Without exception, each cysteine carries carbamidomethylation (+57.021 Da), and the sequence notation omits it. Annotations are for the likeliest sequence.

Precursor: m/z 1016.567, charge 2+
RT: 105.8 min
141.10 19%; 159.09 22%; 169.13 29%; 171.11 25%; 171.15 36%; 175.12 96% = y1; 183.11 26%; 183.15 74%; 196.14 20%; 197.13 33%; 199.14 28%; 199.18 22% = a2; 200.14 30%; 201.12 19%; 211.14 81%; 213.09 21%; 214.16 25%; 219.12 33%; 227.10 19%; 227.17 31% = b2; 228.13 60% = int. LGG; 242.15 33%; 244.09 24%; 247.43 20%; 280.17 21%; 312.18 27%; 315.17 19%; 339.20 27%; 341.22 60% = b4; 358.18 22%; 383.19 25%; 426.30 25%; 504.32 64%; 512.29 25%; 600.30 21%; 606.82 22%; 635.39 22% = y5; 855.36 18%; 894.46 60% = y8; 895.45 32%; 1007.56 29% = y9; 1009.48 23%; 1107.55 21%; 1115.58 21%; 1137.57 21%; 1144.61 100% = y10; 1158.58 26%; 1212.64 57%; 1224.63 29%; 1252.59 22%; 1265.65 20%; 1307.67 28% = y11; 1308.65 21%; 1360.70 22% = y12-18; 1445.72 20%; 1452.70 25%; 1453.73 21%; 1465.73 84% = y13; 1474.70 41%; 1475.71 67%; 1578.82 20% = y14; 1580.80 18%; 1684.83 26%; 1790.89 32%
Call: ILGGLLSAYHLSGDSLFLR
ID confidence: confident, 99%
Calculated mass: 2031.1153 Da
Bond coverage: 10 of 18
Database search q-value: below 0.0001
Protein match: Endoplasmic reticulum mannosyl-oligosaccharide 1,2-alpha-mannosidase (MAN1B1, Q9UKM7)
Location: 335-353

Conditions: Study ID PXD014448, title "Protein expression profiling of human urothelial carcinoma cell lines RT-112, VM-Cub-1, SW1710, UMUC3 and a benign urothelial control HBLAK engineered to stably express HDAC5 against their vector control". The biological material was derived from Homo sapiens. Cells lysed in urea/thiourea/CHAPS buffer, proteins stacked in acrylamide gel, in-gel trypsin digestion; label-free LC-MS on Ultimate 3000 RSLC with 2 h gradient and Q Exactive Plus, data-dependent top10; MaxQuant LFQ. The sample: strain: SW1710; material: cultured cells; genotype: empty vector control; health: urothelial carcinoma; medium: DMEM GlutaMAX with 10% fetal calf serum. The enzyme used for digestion was trypsin. Fragmentation by HCD.